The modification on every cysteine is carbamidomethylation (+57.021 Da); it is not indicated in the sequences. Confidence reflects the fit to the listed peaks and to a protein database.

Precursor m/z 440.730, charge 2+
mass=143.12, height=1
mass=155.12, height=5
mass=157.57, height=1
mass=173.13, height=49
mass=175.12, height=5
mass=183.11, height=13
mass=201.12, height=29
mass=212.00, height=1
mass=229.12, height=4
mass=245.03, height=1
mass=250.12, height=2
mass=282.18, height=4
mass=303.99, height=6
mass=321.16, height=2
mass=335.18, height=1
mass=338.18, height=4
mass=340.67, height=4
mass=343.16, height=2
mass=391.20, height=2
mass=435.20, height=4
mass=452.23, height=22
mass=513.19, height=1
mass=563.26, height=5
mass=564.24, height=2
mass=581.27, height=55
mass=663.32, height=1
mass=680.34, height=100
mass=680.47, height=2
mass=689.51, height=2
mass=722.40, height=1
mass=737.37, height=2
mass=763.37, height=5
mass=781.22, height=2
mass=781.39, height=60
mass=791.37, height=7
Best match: VTVENYR (confidence 0.99)
Mods: none
Chemical formula: C38H61N11O13
Calculated mass: 879.4450 Da
Bond coverage: 6 of 6
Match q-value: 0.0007
Source protein: Sidoreflexin (sfxn3, A1L257)
Protein's organism: Danio rerio
Measured neutral mass: 879.445 Da
Order not shown by the fragments: none
Annotated peaks: 173.13 a2, 175.12 y1, 183.11 b2-H2O, 201.12 b2, 229.12 internal-VE, 282.18 b3-H2O, 321.16 y2-NH3, 338.18 y2, 340.67 y5++, 343.16 internal-VEN, 391.20 y6++, 435.20 y3-NH3, 452.23 y3, 563.26 y4-H2O, 564.24 y4-NH3, 581.27 y4, 663.32 y5-NH3, 680.34 y5, 763.37 y6-H2O, 781.39 y6

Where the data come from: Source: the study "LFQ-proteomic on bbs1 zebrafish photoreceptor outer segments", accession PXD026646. Source species: Danio rerio. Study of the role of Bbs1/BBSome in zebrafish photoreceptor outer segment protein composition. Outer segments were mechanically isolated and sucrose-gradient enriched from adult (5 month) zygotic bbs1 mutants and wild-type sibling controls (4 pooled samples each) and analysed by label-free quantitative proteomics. Outer segments isolated from dissected retinae, sucrose gradient enrichment, iST kit digestion (trypsin), iRT spike-in; nanoLC C18 (M-Class) on Q Exactive HF-X, DDA top20 HCD, label-free quantification. The sample: material: photoreceptor outer segments (retina); genotype: wild type sibling; time: adult, 5 months; extract: sucrose gradient enriched outer segments. Digestion enzyme: trypsin. Frag. method: HCD.